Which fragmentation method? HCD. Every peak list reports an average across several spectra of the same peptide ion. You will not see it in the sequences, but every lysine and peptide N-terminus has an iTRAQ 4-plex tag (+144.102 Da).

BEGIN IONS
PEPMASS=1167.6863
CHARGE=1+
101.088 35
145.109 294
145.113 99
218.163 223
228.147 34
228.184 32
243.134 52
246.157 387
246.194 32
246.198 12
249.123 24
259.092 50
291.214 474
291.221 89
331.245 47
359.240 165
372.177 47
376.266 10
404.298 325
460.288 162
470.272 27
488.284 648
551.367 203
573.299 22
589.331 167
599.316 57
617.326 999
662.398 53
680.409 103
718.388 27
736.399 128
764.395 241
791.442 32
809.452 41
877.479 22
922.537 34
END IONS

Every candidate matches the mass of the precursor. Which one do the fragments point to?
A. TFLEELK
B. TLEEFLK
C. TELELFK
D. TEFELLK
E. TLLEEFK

B, TLEEFLK. b and y ions that find a matching peak: 7 for A, 12 for B, 8 for C, 6 for D and 6 for E.

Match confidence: very strong, 99%
Ions assigned: 617.326 b4, 488.284 b3, 291.214 y1, 246.157 b1, 404.298 y2, 145.109 whole tag, 764.395 b5, 218.163 a1, 551.367 y3, 589.331 a4, 359.240 b2, 460.288 a3, 736.399 a5, 680.409 y4, 599.316 b4-H2O, 662.398 y4-H2O, 243.134 int. LE, 259.092 int. EE, 372.177 int. LEE, 331.245 a2, 809.452 y5, 922.537 y6, 791.442 y5-H2O, 877.479 b6